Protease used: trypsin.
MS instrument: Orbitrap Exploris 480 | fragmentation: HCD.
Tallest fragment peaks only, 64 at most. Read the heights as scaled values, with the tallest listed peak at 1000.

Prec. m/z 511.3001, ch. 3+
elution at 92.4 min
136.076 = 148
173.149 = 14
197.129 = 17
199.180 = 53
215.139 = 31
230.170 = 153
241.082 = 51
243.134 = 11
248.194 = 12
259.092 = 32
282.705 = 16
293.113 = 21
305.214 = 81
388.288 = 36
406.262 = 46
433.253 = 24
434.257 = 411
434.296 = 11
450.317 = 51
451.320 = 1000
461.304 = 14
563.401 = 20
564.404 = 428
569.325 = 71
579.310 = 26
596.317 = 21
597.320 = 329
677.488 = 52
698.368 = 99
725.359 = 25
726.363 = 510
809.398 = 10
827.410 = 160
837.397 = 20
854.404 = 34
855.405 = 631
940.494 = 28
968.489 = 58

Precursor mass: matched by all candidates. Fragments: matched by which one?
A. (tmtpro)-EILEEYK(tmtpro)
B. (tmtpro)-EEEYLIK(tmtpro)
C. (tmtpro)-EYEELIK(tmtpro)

C - (tmtpro)-EYEELIK(tmtpro). Matched b and y ions per candidate: 2 for A, 7 for B and 9 for C.

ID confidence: 0.99
Fragment matches: y1 (451.32); y2 (564.40); y2 2+ (282.71); y3 (677.49); b1 (434.26); b2 (597.32); b3 (726.36); b4 (855.41); b5 (968.49); y1-NH3 (434.30); b2-H2O (579.31); b4-H2O (837.40); a1 (406.26); a2 (569.33); a3 (698.37); a4 (827.41); a5 (940.49); internal EL-CO (215.14); internal EE-H2O (241.08); internal EL (243.13); internal EE (259.09); internal YE (293.11); imm(Y) (136.08); cleaved tag (305.21)